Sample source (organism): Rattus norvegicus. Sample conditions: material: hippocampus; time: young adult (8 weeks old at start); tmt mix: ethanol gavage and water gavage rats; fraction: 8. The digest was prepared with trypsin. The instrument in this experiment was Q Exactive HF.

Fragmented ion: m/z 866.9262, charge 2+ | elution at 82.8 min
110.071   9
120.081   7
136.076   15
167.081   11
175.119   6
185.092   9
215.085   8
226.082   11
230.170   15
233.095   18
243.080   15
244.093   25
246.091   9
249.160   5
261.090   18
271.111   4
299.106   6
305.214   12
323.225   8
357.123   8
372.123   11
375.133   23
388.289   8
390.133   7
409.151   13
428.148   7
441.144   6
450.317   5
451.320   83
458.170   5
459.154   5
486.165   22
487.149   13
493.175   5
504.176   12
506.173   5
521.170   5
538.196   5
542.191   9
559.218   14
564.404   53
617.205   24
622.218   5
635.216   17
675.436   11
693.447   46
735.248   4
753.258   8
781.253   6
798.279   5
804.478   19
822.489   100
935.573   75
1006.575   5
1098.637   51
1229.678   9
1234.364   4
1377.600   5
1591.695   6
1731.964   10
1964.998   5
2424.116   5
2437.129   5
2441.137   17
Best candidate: EMENMYIEELK(tmtpro) (99%)
Modified residues: a TMTpro tag on K11
Formula: C69[13C]7H122N14[15N]2O25S2
Calculated monoisotopic mass: 1731.8384 Da
Mass error: -0.3 ppm
Explained intensity: 76%
Bond coverage: 9 of 10
Species: Rattus norvegicus
Precursor neutral mass: 1731.838 Da
Stretches of unproven order: E1-M2
Annotation:
* 136.076 = immonium Y
* 226.082 = int EN-H2O
* 233.095 = a(2)
* 243.080 = b(2)-H2O
* 244.093 = int EN
* 246.091 = int NM
* 261.090 = b(2)
* 305.214 = whole tag
* 357.123 = int MEN-H2O
* 372.123 = b(3)-H2O
* 375.133 = int MEN
* 390.133 = b(3)
* 409.151 = int NMY
* 451.320 = y(1)
* 486.165 = b(4)-H2O
* 487.149 = b(4)-NH3
* 504.176 = b(4)
* 506.173 = int MENM
* 538.196 = int ENMY
* 564.404 = y(2)
* 617.205 = b(5)-H2O
* 635.216 = b(5)
* 675.436 = y(3)-H2O
* 693.447 = y(3)
* 781.253 = b(6)-NH3
* 798.279 = b(6)
* 804.478 = y(4)-H2O
* 822.489 = y(4)
* 935.573 = y(5)
* 1098.637 = y(6)
* 1229.678 = y(7)